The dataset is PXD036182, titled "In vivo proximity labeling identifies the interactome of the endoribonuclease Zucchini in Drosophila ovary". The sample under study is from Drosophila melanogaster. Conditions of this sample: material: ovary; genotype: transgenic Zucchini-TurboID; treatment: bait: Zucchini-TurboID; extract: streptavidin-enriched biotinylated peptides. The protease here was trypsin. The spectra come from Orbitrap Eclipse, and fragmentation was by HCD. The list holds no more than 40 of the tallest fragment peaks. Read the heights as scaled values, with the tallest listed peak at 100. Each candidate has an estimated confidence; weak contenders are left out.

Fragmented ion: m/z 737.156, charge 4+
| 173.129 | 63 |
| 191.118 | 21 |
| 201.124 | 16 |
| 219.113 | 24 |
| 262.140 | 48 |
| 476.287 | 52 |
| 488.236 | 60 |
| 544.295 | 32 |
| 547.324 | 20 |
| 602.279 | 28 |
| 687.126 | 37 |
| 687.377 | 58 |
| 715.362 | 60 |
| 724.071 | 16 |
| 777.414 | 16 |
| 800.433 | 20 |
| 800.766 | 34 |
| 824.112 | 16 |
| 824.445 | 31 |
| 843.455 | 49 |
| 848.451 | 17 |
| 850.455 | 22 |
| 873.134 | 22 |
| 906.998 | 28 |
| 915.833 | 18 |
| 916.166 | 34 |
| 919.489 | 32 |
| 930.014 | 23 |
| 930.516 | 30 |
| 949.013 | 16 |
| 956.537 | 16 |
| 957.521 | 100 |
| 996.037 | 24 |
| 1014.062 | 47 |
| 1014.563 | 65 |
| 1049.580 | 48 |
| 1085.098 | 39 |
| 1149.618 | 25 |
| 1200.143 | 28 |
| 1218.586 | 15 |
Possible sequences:
1. SLKFATEAAITILRIDDMIKLNPEDK - 99%
Molecular formula: C131H221N33O41S
Theoretical neutral mass: 2944.5943 Da
Explained intensity: 96%
Measured neutral mass: 2944.595 Da
Labelled peaks:
| 173.129 | 63 | a2
| 191.118 | 21 | int FA-CO
| 201.124 | 16 | b2
| 219.113 | 24 | int FA
| 262.140 | 48 | y2
| 476.287 | 52 | b4
| 488.236 | 60 | y4
| 544.295 | 32 | y9²⁺
| 547.324 | 20 | b5
| 602.279 | 28 | y5
| 687.126 | 37 | y24⁴⁺
| 687.377 | 58 | y24⁴⁺+i
| 715.362 | 60 | y6
| 724.071 | 16 | unknown
| 777.414 | 16 | b7
| 800.433 | 20 | y21³⁺
| 800.766 | 34 | y21³⁺+i
| 824.112 | 16 | y22³⁺
| 824.445 | 31 | y22³⁺+i
| 843.455 | 49 | y7
| 848.451 | 17 | b8
| 850.455 | 22 | y14²⁺
| 873.134 | 22 | y23³⁺
| 906.998 | 28 | y15²⁺
| 915.833 | 18 | y24³⁺
| 916.166 | 34 | y24³⁺+i
| 919.489 | 32 | b9
| 930.014 | 23 | b17²⁺
| 930.516 | 30 | b17²⁺+i
| 949.013 | 16 | y16-NH3²⁺
| 956.537 | 16 | y8
| 957.521 | 100 | y16²⁺
| 996.037 | 24 | unknown
| 1014.062 | 47 | y17²⁺
| 1014.563 | 65 | b10-H2O
| 1049.580 | 48 | y18²⁺
| 1085.098 | 39 | y19²⁺
| 1149.618 | 25 | y20²⁺
| 1200.143 | 28 | y21²⁺
| 1218.586 | 15 | unknown